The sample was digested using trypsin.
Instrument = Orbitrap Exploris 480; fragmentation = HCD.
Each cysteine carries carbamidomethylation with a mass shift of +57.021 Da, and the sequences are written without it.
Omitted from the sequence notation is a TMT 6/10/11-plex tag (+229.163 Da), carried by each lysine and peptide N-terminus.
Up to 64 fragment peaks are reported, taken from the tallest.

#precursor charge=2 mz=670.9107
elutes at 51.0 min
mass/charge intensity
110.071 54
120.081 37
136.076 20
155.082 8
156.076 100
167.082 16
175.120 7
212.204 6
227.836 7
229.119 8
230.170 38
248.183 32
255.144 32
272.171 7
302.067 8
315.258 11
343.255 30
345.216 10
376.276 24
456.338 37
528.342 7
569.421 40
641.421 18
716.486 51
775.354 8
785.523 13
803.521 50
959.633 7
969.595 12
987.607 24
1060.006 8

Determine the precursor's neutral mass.
Taking the proton mass 1.00728 off the m/z and then multiplying by 2 gives 1339.807 Da.

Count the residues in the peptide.
The peptide is 10 residues long.

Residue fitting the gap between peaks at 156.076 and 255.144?
With a residue mass of 99.068, valine (V) matches the gap of 99.068.

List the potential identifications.
  LLLFSPSVVH	confident

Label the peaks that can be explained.
y1 156.076, y2 255.144, b1 343.255, b2 456.338, b3 569.421, b4 716.486, b5 803.521, b7 987.607, b7-H2O 969.595, a1 315.258, immonium H 110.071, immonium F 120.081, intact tag 230.170

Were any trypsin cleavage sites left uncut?
None present.